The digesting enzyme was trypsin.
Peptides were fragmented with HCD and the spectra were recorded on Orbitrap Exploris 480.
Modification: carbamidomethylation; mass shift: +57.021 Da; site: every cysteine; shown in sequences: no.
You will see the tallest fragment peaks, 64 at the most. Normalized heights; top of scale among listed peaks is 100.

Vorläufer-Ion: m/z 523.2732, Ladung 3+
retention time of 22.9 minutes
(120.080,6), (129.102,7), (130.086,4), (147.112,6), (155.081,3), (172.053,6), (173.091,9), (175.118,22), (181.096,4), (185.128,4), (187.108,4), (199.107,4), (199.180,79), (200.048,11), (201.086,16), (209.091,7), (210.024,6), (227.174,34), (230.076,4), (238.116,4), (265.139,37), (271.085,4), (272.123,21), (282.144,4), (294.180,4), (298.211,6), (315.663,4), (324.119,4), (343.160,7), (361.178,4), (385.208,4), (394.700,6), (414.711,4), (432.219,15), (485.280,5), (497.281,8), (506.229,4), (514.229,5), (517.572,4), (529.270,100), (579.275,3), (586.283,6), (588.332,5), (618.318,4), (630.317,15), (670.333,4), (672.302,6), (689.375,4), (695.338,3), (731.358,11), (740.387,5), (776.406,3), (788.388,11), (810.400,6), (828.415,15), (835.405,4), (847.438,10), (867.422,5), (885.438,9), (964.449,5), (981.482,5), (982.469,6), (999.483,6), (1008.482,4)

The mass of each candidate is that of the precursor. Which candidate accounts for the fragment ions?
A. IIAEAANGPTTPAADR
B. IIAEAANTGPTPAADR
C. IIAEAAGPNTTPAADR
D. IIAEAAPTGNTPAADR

A - IIAEAANGPTTPAADR.

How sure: 99%
Assignments:
175.12 y1 +R
361.18 y3 +AD
181.10 y3²⁺
432.22 y4 +A
529.27 y5 +P
265.14 y5²⁺
630.32 y6 +T
315.66 y6²⁺
731.36 y7 +T
828.42 y8 +P
414.71 y8²⁺
885.44 y9 +G
999.48 y10 +N
227.17 b2 +II
298.21 b3 +A
740.39 b8
810.40 y8-H2O
867.42 y9-H2O
199.18 a2
155.08 int GP
173.09 int AE-CO
185.13 int IA
199.11 int PT
201.09 int AE
272.12 int AEA
343.16 int AEAA
385.21 int IAEA